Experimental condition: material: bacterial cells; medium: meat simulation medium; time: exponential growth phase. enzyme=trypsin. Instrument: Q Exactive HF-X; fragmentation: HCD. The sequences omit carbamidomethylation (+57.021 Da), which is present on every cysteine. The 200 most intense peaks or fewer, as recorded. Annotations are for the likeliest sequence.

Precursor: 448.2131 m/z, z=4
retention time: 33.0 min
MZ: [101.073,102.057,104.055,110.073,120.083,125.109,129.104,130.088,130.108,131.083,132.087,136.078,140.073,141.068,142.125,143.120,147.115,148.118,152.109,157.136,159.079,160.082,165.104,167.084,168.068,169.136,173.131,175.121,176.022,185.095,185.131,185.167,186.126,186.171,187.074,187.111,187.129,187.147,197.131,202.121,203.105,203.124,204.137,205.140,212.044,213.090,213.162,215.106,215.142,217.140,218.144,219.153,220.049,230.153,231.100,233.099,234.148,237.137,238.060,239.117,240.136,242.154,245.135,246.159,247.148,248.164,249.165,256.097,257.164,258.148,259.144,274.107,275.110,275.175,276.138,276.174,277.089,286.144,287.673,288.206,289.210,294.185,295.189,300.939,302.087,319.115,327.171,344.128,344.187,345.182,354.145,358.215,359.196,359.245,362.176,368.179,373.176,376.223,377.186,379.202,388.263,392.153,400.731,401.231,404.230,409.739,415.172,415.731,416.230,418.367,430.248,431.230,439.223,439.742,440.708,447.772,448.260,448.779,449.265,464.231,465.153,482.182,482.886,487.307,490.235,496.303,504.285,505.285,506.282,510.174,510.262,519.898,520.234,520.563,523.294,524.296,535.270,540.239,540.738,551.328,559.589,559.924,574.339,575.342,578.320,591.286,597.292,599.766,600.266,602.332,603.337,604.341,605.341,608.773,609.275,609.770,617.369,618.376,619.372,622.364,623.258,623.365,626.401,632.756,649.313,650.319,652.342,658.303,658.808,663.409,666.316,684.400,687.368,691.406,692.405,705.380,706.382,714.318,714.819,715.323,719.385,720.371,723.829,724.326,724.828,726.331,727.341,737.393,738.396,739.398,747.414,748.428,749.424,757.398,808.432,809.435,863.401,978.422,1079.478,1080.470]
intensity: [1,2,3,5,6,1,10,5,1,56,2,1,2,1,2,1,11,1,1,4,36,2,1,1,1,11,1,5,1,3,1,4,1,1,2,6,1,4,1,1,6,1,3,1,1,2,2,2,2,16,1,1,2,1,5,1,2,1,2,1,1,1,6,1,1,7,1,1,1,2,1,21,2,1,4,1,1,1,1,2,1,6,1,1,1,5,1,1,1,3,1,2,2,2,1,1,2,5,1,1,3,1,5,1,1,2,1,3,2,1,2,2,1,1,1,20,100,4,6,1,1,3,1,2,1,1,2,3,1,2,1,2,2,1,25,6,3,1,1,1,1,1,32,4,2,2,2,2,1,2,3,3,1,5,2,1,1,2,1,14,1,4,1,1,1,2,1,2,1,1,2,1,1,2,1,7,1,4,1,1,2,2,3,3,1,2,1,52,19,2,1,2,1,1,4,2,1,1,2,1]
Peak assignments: imm E at 102.057, imm M at 104.055, imm H at 110.073, imm F at 120.083, y1-18 at 129.104, y1-17 at 130.088, y1-18 isotope at 130.108, y1 at 147.115, y1 isotope at 148.118, a2 at 187.147, b2-18 at 197.131, b2 at 215.142, y2-18 at 276.174, y2 at 294.185, y2 isotope at 295.189, b3 at 344.187, y12^3 at 482.886, y4 at 510.262, y9^2 at 540.239, y9^2 isotope at 540.738, y14^3 at 559.589, y14^3 isotope at 559.924, y5 at 597.292, y10-18^2 at 599.766, y10-18^2 isotope at 600.266, y10^2 at 608.773, y10^2 isotope at 609.275, y11^2 at 658.303, y11^2 isotope at 658.808, y12^2 at 723.829, y12^2 isotope at 724.326, y12^2 2nd isotope at 724.828, y7 at 863.401, y8 at 978.422, y9 at 1079.478
Likeliest peptide: LTEMVHTDHESSEFK
Confidence: 90%
PTMs: none; Formula: C76H116N20O28S; Theoretical neutral mass: 1788.7989 Da; Precursor mass error: +13.6 ppm; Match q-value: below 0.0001; Source protein: Lipid II isoglutaminyl synthase (glutamine-hydrolyzing) subunit MurT (murT, A0A5F0MXP9); Neutral mass: 1788.823 Da
Another precursor seems to contribute: SADVFQTK/2 at m/z 448.24, with b2 at 159.079, y2 at 248.164, b3 at 274.107, b4 at 373.176, y3 at 376.223, y4 at 523.294, y5 at 622.364, y6 at 737.393, y7 at 808.432